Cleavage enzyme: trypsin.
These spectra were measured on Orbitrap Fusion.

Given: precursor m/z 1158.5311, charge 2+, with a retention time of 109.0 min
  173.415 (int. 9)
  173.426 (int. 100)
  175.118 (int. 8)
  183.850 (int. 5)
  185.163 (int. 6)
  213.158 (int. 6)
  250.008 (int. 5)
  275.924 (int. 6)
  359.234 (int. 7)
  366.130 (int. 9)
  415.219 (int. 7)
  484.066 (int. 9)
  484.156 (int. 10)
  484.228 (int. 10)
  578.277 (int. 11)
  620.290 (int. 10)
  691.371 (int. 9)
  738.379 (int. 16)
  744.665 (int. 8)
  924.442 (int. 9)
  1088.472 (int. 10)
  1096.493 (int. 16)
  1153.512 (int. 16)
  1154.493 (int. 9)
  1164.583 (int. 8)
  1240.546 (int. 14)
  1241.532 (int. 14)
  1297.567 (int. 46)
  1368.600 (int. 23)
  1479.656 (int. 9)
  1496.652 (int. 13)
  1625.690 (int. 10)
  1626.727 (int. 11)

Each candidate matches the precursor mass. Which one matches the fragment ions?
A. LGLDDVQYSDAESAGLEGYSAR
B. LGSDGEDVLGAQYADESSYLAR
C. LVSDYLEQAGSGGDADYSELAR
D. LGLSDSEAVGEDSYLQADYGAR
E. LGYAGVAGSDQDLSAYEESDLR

It is C, LVSDYLEQAGSGGDADYSELAR.

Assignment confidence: secure, 99%
Assignments: 175.118 y1 | 185.163 a2 | 213.158 b2 | 359.234 y3 | 366.130 int(SDY) | 415.219 b4 | 578.277 b5 | 691.371 b6 | 738.379 y6 | 924.442 y8 | 1096.493 y10 | 1153.512 y11 | 1240.546 y12 | 1297.567 y13 | 1368.600 y14 | 1479.656 y15-NH3 | 1496.652 y15 | 1625.690 y16